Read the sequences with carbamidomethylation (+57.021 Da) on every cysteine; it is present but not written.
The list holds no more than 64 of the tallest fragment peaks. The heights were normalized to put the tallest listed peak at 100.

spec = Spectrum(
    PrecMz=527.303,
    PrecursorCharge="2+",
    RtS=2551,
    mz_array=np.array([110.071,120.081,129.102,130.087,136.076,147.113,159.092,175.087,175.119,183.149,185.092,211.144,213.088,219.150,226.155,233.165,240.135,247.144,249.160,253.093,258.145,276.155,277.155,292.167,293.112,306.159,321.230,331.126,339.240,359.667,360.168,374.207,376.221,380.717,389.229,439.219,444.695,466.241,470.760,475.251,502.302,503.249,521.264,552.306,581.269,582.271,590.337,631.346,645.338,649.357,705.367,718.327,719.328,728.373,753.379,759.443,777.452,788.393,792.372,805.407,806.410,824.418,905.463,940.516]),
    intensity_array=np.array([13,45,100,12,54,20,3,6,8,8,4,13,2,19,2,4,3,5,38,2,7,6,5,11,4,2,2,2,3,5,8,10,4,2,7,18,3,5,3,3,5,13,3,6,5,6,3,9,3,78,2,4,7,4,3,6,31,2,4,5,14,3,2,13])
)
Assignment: LYKPLYEK, probability 99%
Elemental formula: C52H80N10O13 | Calculated monoisotopic mass: 1052.5906 Da | Share of listed intensity explained: 69% | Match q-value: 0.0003 | Source protein: Nucleosome assembly protein (692892, A0A8R2DN66) | Observed mass: 1052.591 Da
Ions assigned: 129.102 y1-H2O | 130.087 y1-NH3 | 136.076 Y immonium | 147.113 y1 | 183.149 int PL-CO | 211.144 int PL | 226.155 int KP | 249.160 a2 | 258.145 y2-H2O | 276.155 y2 | 277.155 b2 | 292.167 int YK | 293.112 int YE | 339.240 int KPL | 374.207 int PLY | 389.229 y6^2 | 439.219 y3 | 470.760 y7^2 | 502.302 b4 | 503.249 int PLYE | 552.306 y4 | 631.346 y5-H2O | 649.357 y5 | 759.443 y6-H2O | 777.452 y6 | 940.516 y7

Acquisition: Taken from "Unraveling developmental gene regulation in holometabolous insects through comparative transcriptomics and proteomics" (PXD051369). This one is from Bombyx mori. Experimental condition: material: whole animal; time: pupa, day 3 post-pupation; stage: pupa. Digested with trypsin. Which instrument and fragmentation? Orbitrap Exploris 480 and HCD.